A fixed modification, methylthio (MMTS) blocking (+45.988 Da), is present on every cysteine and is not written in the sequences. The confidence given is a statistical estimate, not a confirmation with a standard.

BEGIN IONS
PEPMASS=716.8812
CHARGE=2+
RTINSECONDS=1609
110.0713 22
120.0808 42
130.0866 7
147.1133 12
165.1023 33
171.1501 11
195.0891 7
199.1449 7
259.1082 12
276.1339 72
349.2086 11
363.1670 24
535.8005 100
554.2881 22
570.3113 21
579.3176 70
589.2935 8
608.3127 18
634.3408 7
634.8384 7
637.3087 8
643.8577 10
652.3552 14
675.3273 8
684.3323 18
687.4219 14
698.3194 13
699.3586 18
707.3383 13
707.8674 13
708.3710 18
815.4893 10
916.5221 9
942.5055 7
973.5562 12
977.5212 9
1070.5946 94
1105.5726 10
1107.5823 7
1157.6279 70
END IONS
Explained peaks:
y1 +K: 147.1133
y6: 687.4219
y8 +TQ: 916.5221
y9 +G: 973.5562
y10 +P: 1070.5946
y10^2+: 535.8005
y11 +S: 1157.6279
y11^2+: 579.3176
b2 +FQ: 276.1339
b3 +S: 363.1670
y1-17: 130.0866
y11-18^2+: 570.3113
y12-18^2+: 634.3408
y12-17^2+: 634.8384
b2-17: 259.1082
precursor-18^2+: 707.8674
precursor-17^2+: 708.3710
imm(F): 120.0808
Best hit: FQSPGTQSSRPIK
Match confidence: 99%
PTMs: none; Molecular formula: C62H101N19O20; Theoretical neutral mass: 1431.7470 Da; Error: +0.6 ppm; Matched intensity: 68%; Cleavages seen: 6 of 12; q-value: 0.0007; Protein match: Aldehyde dehydrogenase family 16 member A1 (Aldh16a1, Q3T1L0); Order not shown by the fragments: F1-Q2, T6-Q7, S8-I12

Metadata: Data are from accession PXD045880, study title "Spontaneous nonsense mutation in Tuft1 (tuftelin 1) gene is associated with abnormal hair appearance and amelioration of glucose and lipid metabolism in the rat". Taxonomy: Rattus norvegicus. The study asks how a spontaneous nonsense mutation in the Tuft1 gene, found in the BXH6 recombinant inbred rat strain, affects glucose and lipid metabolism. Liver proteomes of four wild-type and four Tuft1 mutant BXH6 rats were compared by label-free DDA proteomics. The sample: strain: BXH6 recombinant inbred; material: liver; genotype: Tuft1 nonsense mutant. Digestion of the proteins employed trypsin. Fragmentation was carried out by HCD, with Orbitrap Exploris 480 as the instrument.